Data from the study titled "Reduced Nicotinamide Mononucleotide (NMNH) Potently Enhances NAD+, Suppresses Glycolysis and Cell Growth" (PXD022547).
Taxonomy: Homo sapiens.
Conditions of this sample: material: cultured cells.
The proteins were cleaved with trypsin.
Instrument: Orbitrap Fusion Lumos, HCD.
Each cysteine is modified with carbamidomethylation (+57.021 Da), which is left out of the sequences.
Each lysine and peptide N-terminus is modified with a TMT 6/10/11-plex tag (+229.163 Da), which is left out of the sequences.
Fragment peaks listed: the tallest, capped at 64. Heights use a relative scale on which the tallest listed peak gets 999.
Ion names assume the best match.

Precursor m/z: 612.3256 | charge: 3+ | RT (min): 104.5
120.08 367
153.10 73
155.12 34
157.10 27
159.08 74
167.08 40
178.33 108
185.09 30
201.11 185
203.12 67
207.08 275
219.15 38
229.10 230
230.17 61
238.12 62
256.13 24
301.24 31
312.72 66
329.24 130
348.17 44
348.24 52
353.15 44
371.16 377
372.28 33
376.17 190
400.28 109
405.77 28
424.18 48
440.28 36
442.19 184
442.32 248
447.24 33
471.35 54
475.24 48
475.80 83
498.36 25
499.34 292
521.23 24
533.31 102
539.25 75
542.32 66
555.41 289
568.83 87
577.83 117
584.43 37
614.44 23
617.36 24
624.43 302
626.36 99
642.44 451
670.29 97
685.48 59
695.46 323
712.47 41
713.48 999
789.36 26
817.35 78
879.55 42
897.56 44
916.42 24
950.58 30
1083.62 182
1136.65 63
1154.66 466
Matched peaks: y2 207.08, b1 329.24, b2 442.32, b3 555.41, b4 642.44, b5 713.48, b7 897.56, b9 1083.62, b10 1154.66, b4-H2O 624.43, b5-H2O 695.46, b7-H2O 879.55, b8-H2O 950.58, b10-H2O 1136.65, a1 301.24, a4 614.44, a5 685.48, int. PS-CO 157.10, int. SA 159.08, int. PS-H2O 167.08, int. PS 185.09, int. PM-CO 201.11, int. PM 229.10, int. SAP-H2O 238.12, int. SAP 256.13, int. PSAD 371.16, int. PMF 376.17, int. PSADA 442.19, int. PMFV 475.24, int. PSADAP 539.25, immonium F 120.08, intact tag 230.17
Best hit: VIISAPSADAPMFVMG (0.99)
PTMs: only the fixed ones | Formula: C80[13C]4H136N17[15N]O23S2 | Monoisotopic mass: 1833.9572 Da | Error: -1.2 ppm | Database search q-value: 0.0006 | Source protein: Glyceraldehyde-3-phosphate dehydrogenase (GAPDH, P04406) | Position in protein: 119-134 | Stretches of unproven order: P6-S7, A8-D9, P11-V14, M15-G16